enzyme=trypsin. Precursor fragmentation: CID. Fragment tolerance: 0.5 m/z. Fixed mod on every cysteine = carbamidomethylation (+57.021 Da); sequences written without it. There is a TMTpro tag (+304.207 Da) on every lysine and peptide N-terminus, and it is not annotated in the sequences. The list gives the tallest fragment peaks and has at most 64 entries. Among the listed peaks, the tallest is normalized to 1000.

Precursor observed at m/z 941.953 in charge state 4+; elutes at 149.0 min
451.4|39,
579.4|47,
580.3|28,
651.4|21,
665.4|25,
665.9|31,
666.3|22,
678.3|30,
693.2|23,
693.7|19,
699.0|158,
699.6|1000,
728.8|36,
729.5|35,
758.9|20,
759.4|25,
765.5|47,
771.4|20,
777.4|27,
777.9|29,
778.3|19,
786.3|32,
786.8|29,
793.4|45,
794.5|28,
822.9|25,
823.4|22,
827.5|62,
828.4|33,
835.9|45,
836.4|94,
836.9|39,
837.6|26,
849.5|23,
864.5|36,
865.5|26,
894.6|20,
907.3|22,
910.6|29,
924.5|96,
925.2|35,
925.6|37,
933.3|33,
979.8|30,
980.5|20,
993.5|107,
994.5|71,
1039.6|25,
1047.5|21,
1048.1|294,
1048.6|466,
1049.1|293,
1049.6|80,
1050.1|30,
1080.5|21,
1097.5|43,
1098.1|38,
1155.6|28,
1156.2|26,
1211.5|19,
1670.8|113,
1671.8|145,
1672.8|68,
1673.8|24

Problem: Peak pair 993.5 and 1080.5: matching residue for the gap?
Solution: Gap of 87.0 observed, consistent with residue mass 87.0 for serine (S).

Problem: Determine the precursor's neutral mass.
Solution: 3763.783 Da, from (m/z − 1.00728) × 4.

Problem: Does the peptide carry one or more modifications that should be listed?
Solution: Yes, it has oxidation on M11.

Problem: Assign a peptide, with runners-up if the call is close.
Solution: GSSEQAESDNM(ox)DVPPEDDSKEGAGEQK, probability 99%

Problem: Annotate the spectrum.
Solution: 1048.1: y14 2+, 1671.8: b13 isotope, 1670.8: b13, 993.5: b7, 994.5: b7 isotope, 765.5: y4, 579.4: y2, 835.9: b13 2+, 793.4: b5, 1097.5: y15 2+, 451.4: y1, 864.5: b6, 794.5: b5 isotope, 1156.2: b19 2+, 665.4: b4, 1080.5: b8

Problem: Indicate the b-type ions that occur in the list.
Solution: b4, b5, b6, b7, b8, b13 and b19.

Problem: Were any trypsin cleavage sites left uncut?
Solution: n = 1; after K20.

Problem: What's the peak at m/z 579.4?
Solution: m/z: 579.4 | Ion: y2 | Description: the last 2 residues (QK), charge 1+